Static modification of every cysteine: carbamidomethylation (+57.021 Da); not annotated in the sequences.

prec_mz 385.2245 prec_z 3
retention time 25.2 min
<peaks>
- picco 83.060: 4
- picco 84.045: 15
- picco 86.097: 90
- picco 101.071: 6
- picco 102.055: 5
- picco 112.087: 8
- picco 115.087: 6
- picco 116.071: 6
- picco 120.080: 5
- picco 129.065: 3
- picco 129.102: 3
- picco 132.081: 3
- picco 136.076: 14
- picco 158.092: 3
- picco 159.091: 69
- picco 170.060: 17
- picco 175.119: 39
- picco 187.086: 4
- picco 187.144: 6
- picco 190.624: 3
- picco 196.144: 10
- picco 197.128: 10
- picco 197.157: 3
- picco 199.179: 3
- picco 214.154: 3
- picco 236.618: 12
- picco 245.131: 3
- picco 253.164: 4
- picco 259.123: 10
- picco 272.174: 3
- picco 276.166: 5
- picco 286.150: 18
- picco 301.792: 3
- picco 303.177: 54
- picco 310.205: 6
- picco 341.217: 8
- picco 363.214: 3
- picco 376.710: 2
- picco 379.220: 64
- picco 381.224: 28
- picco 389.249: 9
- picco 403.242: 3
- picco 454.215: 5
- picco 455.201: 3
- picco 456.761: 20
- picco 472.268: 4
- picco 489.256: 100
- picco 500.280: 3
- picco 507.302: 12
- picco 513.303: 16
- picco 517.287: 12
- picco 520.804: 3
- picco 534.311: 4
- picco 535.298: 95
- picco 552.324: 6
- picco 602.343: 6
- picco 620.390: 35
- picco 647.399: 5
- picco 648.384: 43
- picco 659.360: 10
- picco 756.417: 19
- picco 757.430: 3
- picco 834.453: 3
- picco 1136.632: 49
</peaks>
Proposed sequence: QIRPGLWQR 0.99
PTMs: none
Precursor mass error: +0.1 ppm
Matched intensity: 72%
Bond coverage: 8 of 8
Source protein: Uncharacterized protein (SMACR_08951, A0A8S8ZRW8)
Observed mass: 1152.652 Da
Order taken from the database: none
Assigned peaks:
m/z 84.045: immonium Q-NH3
m/z 86.097: immonium L/I
m/z 101.071: a1
m/z 112.087: immonium R-NH3
m/z 158.092: y1-NH3
m/z 159.091: immonium W
m/z 175.119: y1
m/z 190.624: b3-H2O++
m/z 214.154: a2
m/z 236.618: y3-NH3++
m/z 245.131: y3++
m/z 286.150: y2-NH3
m/z 303.177: y2
m/z 379.220: prec-H2O+++
m/z 381.224: b3-NH3
m/z 456.761: y7++
m/z 489.256: y3
m/z 513.303: y8++
m/z 534.311: b5-H2O
m/z 535.298: b5-NH3
m/z 552.324: b5
m/z 602.343: y4
m/z 647.399: b6-H2O
m/z 648.384: b6-NH3
m/z 659.360: y5
m/z 756.417: y6
m/z 834.453: b7-NH3

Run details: The sample derives from Sordaria macrospora. enzyme=trypsin.